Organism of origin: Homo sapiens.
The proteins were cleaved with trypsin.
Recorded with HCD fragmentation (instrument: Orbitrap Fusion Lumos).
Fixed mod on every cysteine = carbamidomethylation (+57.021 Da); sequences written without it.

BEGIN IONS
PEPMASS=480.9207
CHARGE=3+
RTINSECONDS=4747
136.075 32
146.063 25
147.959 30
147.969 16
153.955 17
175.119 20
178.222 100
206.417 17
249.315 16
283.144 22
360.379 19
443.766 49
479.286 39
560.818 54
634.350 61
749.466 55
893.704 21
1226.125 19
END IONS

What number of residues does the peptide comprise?
11 residues long.

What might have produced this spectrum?
(+42.01)-MFYAHFVLSKR (firm)

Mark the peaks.
634.350 [y10²⁺], 749.466 [y6], 560.818 [y9²⁺], 443.766 [y7²⁺], 479.286 [y8²⁺], 136.075 [Imm-Y], 146.063 [a1], 175.119 [y1]

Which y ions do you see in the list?
y1, y6, y7, y8, y9 and y10.

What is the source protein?
Double-strand-break repair protein rad21 homolog (RAD21, O60216), residues 1 to 11.

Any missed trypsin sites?
After K10; 1 in total.